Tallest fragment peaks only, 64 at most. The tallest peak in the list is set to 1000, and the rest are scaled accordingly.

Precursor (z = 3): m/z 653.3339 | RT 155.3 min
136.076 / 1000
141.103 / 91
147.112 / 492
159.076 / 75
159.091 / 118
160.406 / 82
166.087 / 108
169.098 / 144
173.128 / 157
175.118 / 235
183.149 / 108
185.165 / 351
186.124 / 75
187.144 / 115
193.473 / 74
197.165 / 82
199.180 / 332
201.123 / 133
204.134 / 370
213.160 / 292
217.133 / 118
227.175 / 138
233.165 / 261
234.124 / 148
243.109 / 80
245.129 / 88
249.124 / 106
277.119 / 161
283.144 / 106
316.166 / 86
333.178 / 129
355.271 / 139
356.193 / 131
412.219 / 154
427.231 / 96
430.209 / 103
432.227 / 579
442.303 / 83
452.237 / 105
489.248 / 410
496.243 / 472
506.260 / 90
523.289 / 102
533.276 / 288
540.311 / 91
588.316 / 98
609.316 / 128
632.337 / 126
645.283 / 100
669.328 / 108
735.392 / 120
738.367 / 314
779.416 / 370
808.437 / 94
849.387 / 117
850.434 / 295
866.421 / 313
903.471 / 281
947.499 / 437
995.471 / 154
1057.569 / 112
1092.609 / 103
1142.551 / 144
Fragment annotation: y1 = 147.112, y3 = 333.178, y4 = 496.243, y5 = 609.316, y6 = 738.367, y7 = 866.421, y8 = 995.471, y9 = 1142.551, b4 = 427.231, b5 = 540.311, y7-NH3 = 849.387, b5-NH3 = 523.289, int NQL = 356.193, imm(Y) = 136.076
Rank 1: LANQLLYFEQEIYGEK
Certainty: almost certain, 98%
Theoretical neutral mass: 1956.9833 Da | Error: -1.7 ppm | Share of listed intensity explained: 30% | Bonds covered: 10 of 15 | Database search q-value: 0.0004 | From protein: Cytochrome B pre-mRNA-processing protein 2 (CBP2, P03874) | Taxon: Saccharomyces cerevisiae | Precursor neutral mass: 1956.980 Da | Residues whose order the peaks leave open: L1-Q4, L6-Y7, G14-E15

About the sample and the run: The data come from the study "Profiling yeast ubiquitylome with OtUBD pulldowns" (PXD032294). Taxonomy: Saccharomyces cerevisiae. Experimental condition: material: whole cell lysate, affinity pulldown eluate; medium: YPD; time: mid-exponential phase. Cleavage enzyme: trypsin. The instrument in this experiment was Q Exactive.